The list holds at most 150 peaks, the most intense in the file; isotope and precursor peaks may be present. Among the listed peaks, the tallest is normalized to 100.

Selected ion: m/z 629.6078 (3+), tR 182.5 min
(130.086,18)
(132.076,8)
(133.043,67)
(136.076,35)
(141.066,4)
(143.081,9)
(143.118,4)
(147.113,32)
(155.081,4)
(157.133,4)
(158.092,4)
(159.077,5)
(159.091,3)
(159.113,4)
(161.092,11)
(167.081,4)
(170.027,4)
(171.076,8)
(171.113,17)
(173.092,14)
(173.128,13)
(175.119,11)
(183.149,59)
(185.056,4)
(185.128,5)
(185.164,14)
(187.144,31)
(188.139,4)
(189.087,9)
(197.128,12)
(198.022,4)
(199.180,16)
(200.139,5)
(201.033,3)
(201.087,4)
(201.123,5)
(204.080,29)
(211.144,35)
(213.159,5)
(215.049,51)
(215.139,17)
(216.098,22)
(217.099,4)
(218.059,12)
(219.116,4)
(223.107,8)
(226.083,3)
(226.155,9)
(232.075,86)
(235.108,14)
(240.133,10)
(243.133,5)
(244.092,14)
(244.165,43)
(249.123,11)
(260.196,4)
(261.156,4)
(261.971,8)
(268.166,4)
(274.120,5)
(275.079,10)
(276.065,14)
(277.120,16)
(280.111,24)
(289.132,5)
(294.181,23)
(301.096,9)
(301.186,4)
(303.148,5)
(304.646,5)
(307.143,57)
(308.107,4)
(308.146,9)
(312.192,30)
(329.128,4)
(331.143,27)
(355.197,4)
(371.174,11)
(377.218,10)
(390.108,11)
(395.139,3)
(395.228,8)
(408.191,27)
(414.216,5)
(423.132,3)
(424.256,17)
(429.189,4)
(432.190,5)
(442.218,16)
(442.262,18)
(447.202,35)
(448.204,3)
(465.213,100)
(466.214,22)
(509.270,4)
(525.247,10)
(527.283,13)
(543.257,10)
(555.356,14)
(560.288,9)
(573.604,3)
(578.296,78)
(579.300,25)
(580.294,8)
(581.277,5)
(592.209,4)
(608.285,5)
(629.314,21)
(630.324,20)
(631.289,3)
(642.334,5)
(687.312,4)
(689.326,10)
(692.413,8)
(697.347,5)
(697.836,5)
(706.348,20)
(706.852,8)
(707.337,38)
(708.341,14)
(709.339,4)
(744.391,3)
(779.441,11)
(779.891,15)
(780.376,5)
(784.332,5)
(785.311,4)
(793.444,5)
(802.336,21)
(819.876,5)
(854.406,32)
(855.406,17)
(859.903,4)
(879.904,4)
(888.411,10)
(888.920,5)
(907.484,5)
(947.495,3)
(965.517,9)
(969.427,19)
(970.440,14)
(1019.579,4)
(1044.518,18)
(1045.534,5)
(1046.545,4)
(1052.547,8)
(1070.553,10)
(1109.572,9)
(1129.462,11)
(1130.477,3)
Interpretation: AC[Carbamidomethyl]PLTTNC[Carbamidomethyl]DFEIGTC[Carbamidomethyl]K - 0.99
Formula: C77H123N21O28S3 | Precursor error: +0.4 ppm | Bonds covered: 12 of 15 | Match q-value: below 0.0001 | Protein match: MAM domain-containing protein (TRIADDRAFT_64188, B3S5U0) | Location: 175-190 | Measured neutral mass: 1885.802 Da | Residues the ladder does not order: A1-C2, L4-T5, T6-N7
Labelled peaks: 147.113 y1; 307.143 y2; 408.191 y3; 465.213 y4; 578.296 y5; 707.337 y6; 854.406 y7; 969.427 y8; 1129.462 y9; 232.075 b2; 329.128 b3; 543.257 b5; 130.086 y1-NH3; 289.132 y2-H2O; 447.202 y4-H2O; 560.288 y5-H2O; 689.326 y6-H2O; 525.247 b5-H2O; 204.080 a2; 294.181 internal-PLT-H2O; 312.192 internal-PLT; 371.174 internal-C[Carbamidomethyl]PL; 390.108 internal-NC[Carbamidomethyl]D; 423.132 internal-C[Carbamidomethyl]DF; 432.190 internal-IGTC[Carbamidomethyl]; 527.283 internal-PLTTN; 687.312 internal-PLTTNC[Carbamidomethyl]; 133.043 C(cam) immonium; 308.146 y2 iso1; 448.204 y4-H2O iso1; 466.214 y4 iso1; 579.300 y5 iso1; 708.341 y6 iso1; 709.339 y6 iso2; 855.406 y7 iso1; 970.440 y8 iso1
Apparently also in the isolation window: LGC[Carbamidomethyl]FSNTGSWSHLPTPK (3+), giving 171.113 b2; 244.165 y2; 331.143 b3; 442.262 y4; 692.413 y6; 779.441 y7; 965.517 y8; 1052.547 y9; 1109.572 y10

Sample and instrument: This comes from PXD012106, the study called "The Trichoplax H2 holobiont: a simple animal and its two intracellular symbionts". The sample derives from Trichoplax sp. H2. The sample: material: whole animals. Digestion was done with trypsin. Spectra were acquired by HCD fragmentation; the instrument was Q Exactive.